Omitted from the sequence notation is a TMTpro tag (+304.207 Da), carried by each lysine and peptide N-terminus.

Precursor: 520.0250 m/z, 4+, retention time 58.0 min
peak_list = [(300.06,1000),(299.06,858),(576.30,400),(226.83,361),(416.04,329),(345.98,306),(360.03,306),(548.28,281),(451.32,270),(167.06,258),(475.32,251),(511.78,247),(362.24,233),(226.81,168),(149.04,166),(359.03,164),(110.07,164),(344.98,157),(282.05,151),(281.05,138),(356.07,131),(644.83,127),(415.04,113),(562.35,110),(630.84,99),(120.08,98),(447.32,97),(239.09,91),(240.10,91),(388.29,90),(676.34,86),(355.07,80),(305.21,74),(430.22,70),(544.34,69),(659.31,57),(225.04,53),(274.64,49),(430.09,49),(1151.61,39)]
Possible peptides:
1) RTPFTDEHLQPFER - 90%
Mods: only the fixed ones; Theoretical neutral mass: 2076.0713 Da; Error: -0.2 ppm; Cleavages seen: 5 of 13; Observed mass: 2076.071 Da; Order not fixed by the main ion series: R1-D6, P11-R14
Peak assignments: {"576.30": "b7 2+", "548.28": "y4", "511.78": "b6 2+", "110.07": "immonium H", "644.83": "b8 2+", "120.08": "immonium F", "676.34": "y5", "305.21": "intact tag", "430.22": "b8 3+", "659.31": "y5-NH3", "274.64": "y4 2+", "1151.61": "b7"}

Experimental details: Digestion protease: trypsin. MS instrument: Orbitrap Fusion Lumos.